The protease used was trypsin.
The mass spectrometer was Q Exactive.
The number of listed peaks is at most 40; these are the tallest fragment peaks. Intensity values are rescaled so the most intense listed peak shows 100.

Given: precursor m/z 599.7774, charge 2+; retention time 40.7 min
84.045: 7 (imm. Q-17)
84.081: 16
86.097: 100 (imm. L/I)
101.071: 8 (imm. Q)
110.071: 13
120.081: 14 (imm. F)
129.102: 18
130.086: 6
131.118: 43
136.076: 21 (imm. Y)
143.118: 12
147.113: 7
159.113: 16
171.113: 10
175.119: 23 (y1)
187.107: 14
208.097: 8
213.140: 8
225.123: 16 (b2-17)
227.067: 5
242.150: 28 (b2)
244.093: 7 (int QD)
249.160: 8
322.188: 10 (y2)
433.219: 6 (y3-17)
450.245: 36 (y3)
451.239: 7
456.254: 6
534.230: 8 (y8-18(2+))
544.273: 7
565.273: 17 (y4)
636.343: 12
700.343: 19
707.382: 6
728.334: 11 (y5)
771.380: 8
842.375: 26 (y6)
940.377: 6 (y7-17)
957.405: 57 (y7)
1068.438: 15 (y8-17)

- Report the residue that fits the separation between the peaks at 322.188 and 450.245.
  The gap equals 128.057 and corresponds to glutamine (Q), which has a residue mass of 128.059.

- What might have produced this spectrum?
  LQDNYDQFR
Est. probability: 0.99
Lower-ranked matches: n/a

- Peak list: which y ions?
  y1, y2, y3, y4, y5, y6 and y7.

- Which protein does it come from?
  Tropomodulin (DPMN_023044, A0A9D4LKB8), residues 346 to 354.

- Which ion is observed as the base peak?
  The peak at m/z 86.097 comes from imm. L/I, that is, the immonium ion of leucine or isoleucine.

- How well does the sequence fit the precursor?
  The calculated m/z comes out at 599.7780, for an error of -1.0 ppm.